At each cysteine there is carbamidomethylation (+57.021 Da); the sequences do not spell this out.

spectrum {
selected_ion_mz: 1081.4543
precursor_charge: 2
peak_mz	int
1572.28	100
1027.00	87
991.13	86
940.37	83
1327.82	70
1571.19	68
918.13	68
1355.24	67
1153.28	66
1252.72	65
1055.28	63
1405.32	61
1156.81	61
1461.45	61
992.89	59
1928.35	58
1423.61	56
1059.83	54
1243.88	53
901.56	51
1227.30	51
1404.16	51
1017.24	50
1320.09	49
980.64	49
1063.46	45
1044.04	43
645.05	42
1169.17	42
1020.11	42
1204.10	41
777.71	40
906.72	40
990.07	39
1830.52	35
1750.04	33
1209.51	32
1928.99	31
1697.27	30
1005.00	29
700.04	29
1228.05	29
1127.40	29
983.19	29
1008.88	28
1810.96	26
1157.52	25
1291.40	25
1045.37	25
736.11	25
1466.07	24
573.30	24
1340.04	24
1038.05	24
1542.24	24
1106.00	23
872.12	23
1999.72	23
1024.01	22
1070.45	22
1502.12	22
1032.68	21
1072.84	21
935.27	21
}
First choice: QSGSSGSSEQATDAEYEDVSK - probable
Chemical formula: C85H132N24O42
Theoretical neutral mass: 2160.8931 Da
Precursor error: +0.4 ppm
Bonds covered: 7 of 20
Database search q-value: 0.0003
Protein's organism: Ceratopteris richardii
Explained peaks: 901.56 (y17^2+) | 935.27 (b10) | 940.37 (y8) | 1017.24 (y20^2+) | 1055.28 (y9) | 1227.30 (y11) | 1355.24 (y12) | 1571.19 (y14)

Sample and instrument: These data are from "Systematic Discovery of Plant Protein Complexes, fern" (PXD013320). The sample comes from Ceratopteris richardii. Experimental condition: run type: fraction series; material: frond extract; extract: native extract, size exclusion chromatography. Digestion of the proteins employed trypsin. For these measurements the instrument was Orbitrap Fusion. MS2 resolution: low (0.5 m/z tolerance).